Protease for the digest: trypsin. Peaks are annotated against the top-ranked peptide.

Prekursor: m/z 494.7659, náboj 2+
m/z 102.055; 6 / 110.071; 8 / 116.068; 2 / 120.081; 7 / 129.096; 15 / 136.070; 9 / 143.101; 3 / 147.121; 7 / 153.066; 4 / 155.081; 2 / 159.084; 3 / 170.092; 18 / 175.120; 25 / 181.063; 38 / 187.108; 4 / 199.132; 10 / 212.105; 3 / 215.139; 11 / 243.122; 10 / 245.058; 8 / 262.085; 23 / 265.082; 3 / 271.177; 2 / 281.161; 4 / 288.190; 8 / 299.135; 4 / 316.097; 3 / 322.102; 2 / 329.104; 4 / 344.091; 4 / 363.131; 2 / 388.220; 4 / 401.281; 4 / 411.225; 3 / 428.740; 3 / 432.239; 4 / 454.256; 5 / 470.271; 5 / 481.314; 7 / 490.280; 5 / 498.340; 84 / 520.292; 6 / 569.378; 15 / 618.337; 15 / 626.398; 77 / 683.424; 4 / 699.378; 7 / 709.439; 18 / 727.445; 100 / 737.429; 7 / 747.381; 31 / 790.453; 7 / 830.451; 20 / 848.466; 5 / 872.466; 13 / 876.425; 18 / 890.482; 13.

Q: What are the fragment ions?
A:
175.120: y1
245.058: b2-NH3
262.085: b2
271.177: y2-NH3
299.135: b3-CH4SO
363.131: b3
428.740: y8-H2O++
481.314: y4-NH3
498.340: y4
569.378: y5
626.398: y6
709.439: y7-H2O
727.445: y7

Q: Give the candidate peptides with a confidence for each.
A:
* NM(ox)TGAPLLR (confidence 99%)
Likely also present: IEEGAAMIR [z=2] - y4 490.280, y6 618.337, y7 747.381, y8 876.425